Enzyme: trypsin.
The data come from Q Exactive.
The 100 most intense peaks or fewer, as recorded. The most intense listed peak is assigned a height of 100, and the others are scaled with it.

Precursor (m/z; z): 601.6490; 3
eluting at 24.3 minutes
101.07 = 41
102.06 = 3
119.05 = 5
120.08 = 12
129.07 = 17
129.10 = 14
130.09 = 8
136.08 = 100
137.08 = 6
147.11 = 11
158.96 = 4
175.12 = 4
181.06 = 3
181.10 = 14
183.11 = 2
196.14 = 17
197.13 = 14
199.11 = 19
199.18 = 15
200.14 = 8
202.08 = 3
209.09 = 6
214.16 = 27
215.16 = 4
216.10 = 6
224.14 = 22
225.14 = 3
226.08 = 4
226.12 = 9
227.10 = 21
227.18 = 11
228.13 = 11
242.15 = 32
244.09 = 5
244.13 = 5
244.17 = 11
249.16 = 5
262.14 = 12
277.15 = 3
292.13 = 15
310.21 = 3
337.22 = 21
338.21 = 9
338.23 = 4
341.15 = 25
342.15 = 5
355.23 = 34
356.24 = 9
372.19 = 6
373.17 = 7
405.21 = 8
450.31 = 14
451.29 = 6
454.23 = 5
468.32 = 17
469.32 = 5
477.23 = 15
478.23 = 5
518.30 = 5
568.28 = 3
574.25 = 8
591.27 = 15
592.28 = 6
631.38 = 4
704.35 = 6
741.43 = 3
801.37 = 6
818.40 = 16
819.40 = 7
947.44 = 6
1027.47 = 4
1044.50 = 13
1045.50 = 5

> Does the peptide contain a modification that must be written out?
No, nothing to report.

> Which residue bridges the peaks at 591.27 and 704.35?
The step is 113.08; leucine or isoleucine (L/I) has residue mass 113.08 and matches it.

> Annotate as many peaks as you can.
101.07: a(1), 102.06: imm. E, 129.10: y(1)-H2O, 130.09: y(1)-NH3, 136.08: imm. Y, 137.08: imm. Y isotope, 147.11: y(1), 199.11: internal-PE-CO, 199.18: internal-II-CO, 200.14: internal-NL-CO, 202.08: internal-NS, 209.09: internal-PE-H2O, 214.16: a(2), 215.16: a(2) isotope, 216.10: internal-SQ, 224.14: b(2)-H2O, 225.14: b(2)-H2O isotope, 226.08: internal-EN-H2O, 226.12: internal-QP, 227.10: internal-PE, 227.18: internal-II, 228.13: internal-NL, 242.15: b(2), 244.09: internal-EN, 244.13: y(2)-H2O, 249.16: internal-IY-CO, 262.14: y(2), 277.15: internal-IY, 292.13: internal-YQ, 337.22: b(3)-H2O, 338.21: b(3)-NH3, 338.23: b(3)-H2O isotope, 341.15: internal-PEN, 342.15: internal-PEN isotope, 355.23: b(3), 356.24: b(3) isotope, 372.19: y(3)-H2O, 373.17: y(3)-NH3, 405.21: internal-IYQ, 450.31: b(4)-H2O, 451.29: b(4)-NH3, 454.23: internal-PENL, 468.32: b(4), 469.32: b(4) isotope, 477.23: y(4), 478.23: y(4) isotope, 518.30: internal-IIYQ, 568.28: internal-PENLN, 574.25: y(5)-NH3, 591.27: y(5), 592.28: y(5) isotope, 631.38: b(5), 704.35: y(6), 741.43: b(6)-H2O, 801.37: y(7)-NH3, 818.40: y(7), 819.40: y(7) isotope, 947.44: y(8), 1027.47: y(9)-NH3, 1044.50: y(9), 1045.50: y(9) isotope

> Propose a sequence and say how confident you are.
QIIIYQPENLNSQDK
Estimated confidence: 0.99